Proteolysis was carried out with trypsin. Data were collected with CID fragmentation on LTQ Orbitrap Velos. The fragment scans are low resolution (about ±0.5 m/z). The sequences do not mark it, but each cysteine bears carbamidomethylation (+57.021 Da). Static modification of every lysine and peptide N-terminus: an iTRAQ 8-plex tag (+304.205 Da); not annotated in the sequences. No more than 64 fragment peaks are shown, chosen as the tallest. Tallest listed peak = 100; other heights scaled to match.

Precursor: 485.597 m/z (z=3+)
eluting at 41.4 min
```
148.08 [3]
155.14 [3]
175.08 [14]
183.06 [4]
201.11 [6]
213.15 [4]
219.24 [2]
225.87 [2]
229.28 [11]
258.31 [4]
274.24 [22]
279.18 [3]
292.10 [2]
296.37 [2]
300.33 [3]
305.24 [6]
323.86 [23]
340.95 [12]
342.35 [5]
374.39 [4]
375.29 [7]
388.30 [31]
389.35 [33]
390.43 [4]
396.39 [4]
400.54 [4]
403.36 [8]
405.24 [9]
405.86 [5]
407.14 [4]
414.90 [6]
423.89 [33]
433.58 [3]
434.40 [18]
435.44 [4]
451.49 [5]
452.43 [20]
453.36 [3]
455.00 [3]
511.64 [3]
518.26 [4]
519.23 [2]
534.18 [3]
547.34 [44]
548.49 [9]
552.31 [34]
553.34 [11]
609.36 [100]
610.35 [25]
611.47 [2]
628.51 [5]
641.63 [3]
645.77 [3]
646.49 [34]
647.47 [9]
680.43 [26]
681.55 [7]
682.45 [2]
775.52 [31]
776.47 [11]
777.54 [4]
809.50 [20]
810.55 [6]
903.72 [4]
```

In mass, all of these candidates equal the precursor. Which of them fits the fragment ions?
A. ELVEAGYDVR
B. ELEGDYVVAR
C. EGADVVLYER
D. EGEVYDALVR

ELVEAGYDVR (A). Matches among the b and y ions: 17 for A, 6 for B, 5 for C and 5 for D.

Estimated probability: 99%
Assignments: y5 609.36 | b2 547.34 | b3 646.49 | y4 552.31 | b5 2+ 423.89 | y3 389.35 | b4 2+ 388.30 | b4 775.52 | y6 680.43 | y5 13C 610.35 | b3 2+ 323.86 | y2 274.24 | y7 809.50 | b6 2+ 452.43 | b1 434.40 | y1 175.08 | y6 2+ 340.95 | b4 13C 776.47 | y4 13C 553.34 | b2 13C 548.49 | b3 13C 647.47 | y7 2+ 405.24 | y6 13C 681.55 | y7 13C 810.55 | y5 2+ 305.24 | b3-H2O 628.51 | b6 903.72 | b1 13C 435.44 | y3 13C 390.43